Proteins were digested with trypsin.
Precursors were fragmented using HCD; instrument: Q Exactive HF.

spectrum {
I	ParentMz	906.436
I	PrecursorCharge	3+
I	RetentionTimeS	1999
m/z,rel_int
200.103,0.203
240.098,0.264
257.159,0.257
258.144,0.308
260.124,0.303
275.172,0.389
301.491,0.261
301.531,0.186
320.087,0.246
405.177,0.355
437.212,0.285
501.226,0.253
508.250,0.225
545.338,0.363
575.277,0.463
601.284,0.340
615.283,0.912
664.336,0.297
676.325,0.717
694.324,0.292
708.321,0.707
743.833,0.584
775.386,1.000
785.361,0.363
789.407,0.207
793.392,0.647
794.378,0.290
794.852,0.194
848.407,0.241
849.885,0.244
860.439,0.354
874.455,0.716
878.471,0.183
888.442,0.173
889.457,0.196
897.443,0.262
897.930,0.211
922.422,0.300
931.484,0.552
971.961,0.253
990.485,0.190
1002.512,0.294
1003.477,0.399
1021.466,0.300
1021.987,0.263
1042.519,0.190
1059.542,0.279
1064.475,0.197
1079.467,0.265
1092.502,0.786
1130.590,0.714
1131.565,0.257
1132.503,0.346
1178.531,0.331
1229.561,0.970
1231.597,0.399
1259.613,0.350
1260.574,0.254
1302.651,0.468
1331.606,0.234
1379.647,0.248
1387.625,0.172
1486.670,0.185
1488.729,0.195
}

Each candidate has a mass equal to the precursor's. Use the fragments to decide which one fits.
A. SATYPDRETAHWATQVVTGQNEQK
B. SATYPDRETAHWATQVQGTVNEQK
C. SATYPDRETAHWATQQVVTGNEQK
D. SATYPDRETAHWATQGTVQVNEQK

Answer: C
b and y ions matched: 14 for A, 16 for B, 20 for C and 14 for D.

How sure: very strong, 99%
Matched peaks: {"257.159": "y2-H2O", "258.144": "y2-NH3", "260.124": "b3", "275.172": "y2", "405.177": "b4-H2O", "501.226": "y4-NH3", "575.277": "y5", "615.283": "b11²⁺", "676.325": "y6", "708.321": "b12²⁺", "743.833": "b13²⁺", "775.386": "y7", "785.361": "b14-H2O²⁺", "794.378": "b14²⁺", "849.885": "b15-NH3²⁺", "874.455": "y8", "922.422": "b16²⁺", "971.961": "b17²⁺", "1002.512": "y9", "1021.466": "b9", "1092.502": "b10", "1130.590": "y10", "1229.561": "b11", "1302.651": "y12", "1486.670": "b13", "1488.729": "y13"}